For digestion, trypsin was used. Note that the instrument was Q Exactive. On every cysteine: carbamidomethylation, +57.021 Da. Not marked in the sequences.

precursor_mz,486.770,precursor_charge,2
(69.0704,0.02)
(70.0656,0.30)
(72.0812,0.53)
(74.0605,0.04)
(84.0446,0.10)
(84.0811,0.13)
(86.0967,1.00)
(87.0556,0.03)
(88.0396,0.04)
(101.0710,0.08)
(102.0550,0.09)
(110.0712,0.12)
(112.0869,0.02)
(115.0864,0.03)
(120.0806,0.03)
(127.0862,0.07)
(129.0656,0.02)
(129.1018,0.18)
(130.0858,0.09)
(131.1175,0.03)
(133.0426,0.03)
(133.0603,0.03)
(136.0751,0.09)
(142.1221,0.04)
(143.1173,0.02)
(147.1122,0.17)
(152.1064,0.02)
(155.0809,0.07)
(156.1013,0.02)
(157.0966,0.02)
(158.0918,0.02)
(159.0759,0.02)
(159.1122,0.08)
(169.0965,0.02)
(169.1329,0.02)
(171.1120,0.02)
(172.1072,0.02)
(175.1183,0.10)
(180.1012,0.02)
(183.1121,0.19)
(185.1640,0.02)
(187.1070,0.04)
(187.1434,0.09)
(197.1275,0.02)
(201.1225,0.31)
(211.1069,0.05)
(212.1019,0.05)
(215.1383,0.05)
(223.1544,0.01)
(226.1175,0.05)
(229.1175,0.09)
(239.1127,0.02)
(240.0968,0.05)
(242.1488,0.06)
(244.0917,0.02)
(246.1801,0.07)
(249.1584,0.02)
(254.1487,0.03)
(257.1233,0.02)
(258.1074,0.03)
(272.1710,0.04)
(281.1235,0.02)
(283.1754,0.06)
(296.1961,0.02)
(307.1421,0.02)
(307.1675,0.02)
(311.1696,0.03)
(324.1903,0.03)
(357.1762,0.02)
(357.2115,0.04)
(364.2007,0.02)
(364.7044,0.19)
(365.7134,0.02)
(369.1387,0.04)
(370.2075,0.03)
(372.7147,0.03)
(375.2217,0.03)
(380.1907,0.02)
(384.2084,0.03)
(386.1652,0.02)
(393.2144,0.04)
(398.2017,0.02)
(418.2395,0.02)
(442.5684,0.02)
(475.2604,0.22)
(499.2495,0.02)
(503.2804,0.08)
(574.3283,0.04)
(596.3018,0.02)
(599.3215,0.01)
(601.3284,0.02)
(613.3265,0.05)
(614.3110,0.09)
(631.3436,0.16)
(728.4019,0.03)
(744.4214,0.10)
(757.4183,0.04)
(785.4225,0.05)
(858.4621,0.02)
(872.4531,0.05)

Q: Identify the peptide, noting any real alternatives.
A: EVIQQEVK (0.99)

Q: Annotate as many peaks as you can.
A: y1+ at 147.11, y2+ at 246.18, y3+ at 375.22, y4+ at 503.28, y5+ at 631.34, y6+ at 744.42, y6++ at 372.71, b2+ at 229.12, y1-H2O+ at 129.10, y1-NH3+ at 130.09, y3-H2O+ at 357.21, y5-H2O+ at 613.33, y5-NH3+ at 614.31, y5-H2O++ at 307.17, y6-NH3++ at 364.20, b2-H2O+ at 211.11, b3-H2O+ at 324.19, a1+ at 102.06, a2+ at 201.12, int. QE-H2O at 240.10, int. IQ at 242.15, int. QQ at 257.12, int. QE at 258.11, int. QEV at 357.18, int. IQQ at 370.21, int. QQE at 386.17, int. IQQE at 499.25, immonium V at 72.08, immonium E-H2O at 84.04, immonium K-NH3 at 84.08, immonium L/I at 86.10, immonium Q at 101.07

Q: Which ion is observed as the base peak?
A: m/z 86.0967 = immonium L/I; the immonium ion of leucine or isoleucine.